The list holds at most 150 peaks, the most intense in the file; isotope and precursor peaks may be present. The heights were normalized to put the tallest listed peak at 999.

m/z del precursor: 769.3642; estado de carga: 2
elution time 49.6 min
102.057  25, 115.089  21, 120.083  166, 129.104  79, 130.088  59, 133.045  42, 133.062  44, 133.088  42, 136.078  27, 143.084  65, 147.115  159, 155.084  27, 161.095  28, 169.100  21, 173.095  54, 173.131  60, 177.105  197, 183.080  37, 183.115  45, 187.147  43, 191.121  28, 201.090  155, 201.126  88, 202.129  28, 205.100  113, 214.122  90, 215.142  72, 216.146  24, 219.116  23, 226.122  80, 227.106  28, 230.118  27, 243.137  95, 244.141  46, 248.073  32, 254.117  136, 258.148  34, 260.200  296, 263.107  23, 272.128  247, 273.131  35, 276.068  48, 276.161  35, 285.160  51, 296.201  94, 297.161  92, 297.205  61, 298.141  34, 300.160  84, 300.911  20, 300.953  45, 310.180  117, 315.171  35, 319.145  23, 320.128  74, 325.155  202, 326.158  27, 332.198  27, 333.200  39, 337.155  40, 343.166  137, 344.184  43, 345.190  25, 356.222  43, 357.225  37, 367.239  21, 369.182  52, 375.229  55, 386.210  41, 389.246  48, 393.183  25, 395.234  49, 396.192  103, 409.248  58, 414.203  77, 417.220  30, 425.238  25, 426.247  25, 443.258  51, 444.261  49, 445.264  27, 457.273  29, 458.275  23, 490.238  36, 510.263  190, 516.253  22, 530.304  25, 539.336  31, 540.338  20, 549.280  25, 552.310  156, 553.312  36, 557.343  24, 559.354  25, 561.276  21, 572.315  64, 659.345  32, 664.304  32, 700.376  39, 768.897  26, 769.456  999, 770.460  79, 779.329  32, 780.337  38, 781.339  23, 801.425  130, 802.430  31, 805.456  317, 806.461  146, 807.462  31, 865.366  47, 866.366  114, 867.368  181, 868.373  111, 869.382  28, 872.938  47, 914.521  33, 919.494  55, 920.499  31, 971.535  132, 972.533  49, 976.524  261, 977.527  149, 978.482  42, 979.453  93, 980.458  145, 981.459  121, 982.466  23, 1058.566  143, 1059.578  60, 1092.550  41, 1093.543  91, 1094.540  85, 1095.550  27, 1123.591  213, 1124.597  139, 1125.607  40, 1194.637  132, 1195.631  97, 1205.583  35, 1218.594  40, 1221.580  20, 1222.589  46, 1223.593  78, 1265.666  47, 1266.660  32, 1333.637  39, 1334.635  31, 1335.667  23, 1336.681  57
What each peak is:
mz,ion
147.12,y1 +K
310.18,y2 +Y
409.25,y3 +V
572.32,y4 +Y
700.38,y5 +Q
801.43,y6 +T
971.54,y8 +GL
1058.57,y9 +S
1218.59,y10 +C[Carbamidomethyl]
1333.64,y11 +D
205.10,b2 +GF
320.13,b3 +D
129.10,y1-H2O
130.09,y1-NH3
177.11,a2
120.08,imm(F)
133.05,imm(C(cam))
136.08,imm(Y)
802.43,y6 M+1
972.53,y8 M+1
1059.58,y9 M+1
1334.64,y11 M+1
Candidate peptides: {"GFDC[Carbamidomethyl]SGLTQYVYK": 0.99}
Chemical formula: C69H100N16O22S
Intensity explained: 17%
From protein: Putative cell wall-associated hydrolase (BTBSAS_30131, A0A1D2KP47)
Position in protein: 54-66
Protein's organism: Brochothrix thermosphacta
Observed mass: 1536.714 Da
Residues the ladder does not order: G1-F2, G6-L7
Likely also present: EAAAAFGNPGVYLEK, 2+, precursor 768.90. Ions: b2 201.09, b3 272.13, y2 276.16, b4 343.17, y3 389.25, b5 414.20, y4 552.31, b6 561.28, y7 805.46, y8 919.49, y9 976.52, y10 1123.59, y11 1194.64, y12 1265.67

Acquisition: Conditions of this sample: material: bacterial cells; medium: meat simulation medium; time: exponential growth phase. The digest was prepared with trypsin. Note that the data were acquired on Q Exactive HF-X with HCD fragmentation.